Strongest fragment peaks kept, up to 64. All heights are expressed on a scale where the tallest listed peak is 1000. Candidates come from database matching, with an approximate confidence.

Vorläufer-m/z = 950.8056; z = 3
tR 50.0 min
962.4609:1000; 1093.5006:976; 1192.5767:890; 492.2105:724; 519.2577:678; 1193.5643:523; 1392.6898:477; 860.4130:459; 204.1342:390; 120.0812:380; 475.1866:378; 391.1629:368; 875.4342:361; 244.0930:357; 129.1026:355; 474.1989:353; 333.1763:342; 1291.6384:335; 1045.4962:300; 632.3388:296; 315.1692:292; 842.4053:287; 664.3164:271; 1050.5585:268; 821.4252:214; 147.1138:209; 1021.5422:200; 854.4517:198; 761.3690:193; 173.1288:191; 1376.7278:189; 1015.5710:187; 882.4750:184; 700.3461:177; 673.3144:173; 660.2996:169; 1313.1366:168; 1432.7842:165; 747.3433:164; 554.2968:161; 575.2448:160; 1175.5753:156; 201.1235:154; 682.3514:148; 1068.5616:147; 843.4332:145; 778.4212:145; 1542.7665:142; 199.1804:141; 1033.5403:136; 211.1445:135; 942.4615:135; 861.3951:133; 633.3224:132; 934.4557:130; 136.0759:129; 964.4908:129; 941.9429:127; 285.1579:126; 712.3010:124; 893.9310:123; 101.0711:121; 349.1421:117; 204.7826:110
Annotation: 101.0711 -> a1, 120.0812 -> imm F, 129.1026 -> y1-H2O, 147.1138 -> y1, 173.1288 -> SI-CO internal, 201.1235 -> SI internal, 204.1342 -> y2, 244.0930 -> b2, 285.1579 -> GQV internal, 315.1692 -> y3-H2O, 333.1763 -> y3, 391.1629 -> b3, 474.1989 -> b4-H2O, 475.1866 -> b4-NH3, 492.2105 -> b4, 519.2577 -> y4, 554.2968 -> PASIGQ internal, 632.3388 -> y5, 660.2996 -> b6, 747.3433 -> b7, 842.4053 -> b8-H2O, 860.4130 -> b8, 875.4342 -> y7, 962.4609 -> y8, 1045.4962 -> b10, 1093.5006 -> y9, 1192.5767 -> y10, 1291.6384 -> y11, 1392.6898 -> y12, 1542.7665 -> b15-NH3
Peptide candidates:
#1 QDFTPASIGQVNSLTVVMSNELWEGK: 0.98
Theoretical neutral mass: 2849.3906 Da
Error: +1.5 ppm
Matched intensity: 66%
Bonds covered: 18 of 25
Observed mass: 2849.395 Da
Order not shown by the fragments: Q1-D2, P5-A6, G9-Q10, V11-L14, N20-E21

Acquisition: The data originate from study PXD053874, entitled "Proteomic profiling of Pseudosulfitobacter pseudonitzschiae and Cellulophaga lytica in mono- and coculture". Organisms in this study: Cellulophaga lytica and Pseudosulfitobacter pseudonitzschiae. Experimental condition: material: cells from agar colonies; medium: RMAR agar (1.2% agar). Peptides were produced with trypsin as the protease. Acquisition: HCD on Orbitrap Exploris 480.